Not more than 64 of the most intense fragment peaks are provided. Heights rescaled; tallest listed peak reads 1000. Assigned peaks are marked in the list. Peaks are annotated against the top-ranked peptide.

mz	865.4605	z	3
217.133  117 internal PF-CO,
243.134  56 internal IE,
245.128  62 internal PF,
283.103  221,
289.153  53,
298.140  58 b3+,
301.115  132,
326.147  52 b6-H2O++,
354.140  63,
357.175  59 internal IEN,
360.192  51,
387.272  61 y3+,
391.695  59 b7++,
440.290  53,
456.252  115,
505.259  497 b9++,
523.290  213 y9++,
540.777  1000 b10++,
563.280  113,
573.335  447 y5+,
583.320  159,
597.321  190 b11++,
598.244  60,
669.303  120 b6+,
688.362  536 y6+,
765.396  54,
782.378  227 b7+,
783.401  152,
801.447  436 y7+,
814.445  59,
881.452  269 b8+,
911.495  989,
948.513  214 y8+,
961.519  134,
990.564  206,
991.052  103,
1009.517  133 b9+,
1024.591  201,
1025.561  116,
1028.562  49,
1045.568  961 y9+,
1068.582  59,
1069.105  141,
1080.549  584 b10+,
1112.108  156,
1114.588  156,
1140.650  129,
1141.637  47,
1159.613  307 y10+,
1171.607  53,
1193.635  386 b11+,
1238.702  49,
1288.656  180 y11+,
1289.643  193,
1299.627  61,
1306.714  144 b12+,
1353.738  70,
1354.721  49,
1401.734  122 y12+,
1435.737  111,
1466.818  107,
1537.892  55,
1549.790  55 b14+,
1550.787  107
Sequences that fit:
#1 PAEYAHLVQAIIENPFLN[+0.9840]GEVIR, very high
Modified residues: deamidation on N18
Molecular formula: C119H184N30O35
Monoisotopic mass: 2593.3540 Da
Precursor error: +2.2 ppm
Matched intensity: 62%
Protein match: 3-hydroxyacyl-CoA dehydrogenase type-2 (HSD17B10, Q99714)
Order not fixed by the main ion series: P1-E3, Y4-H6, G19-E20, V21-R23

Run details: The sample was sourced from Homo sapiens. Experimental condition: run type: fraction series; strain: MHCC97H; material: cells; health: hepatocellular carcinoma; method: Q Exactive, data-dependent LC-MS/MS; fraction: fraction 16. Dissociation method: HCD.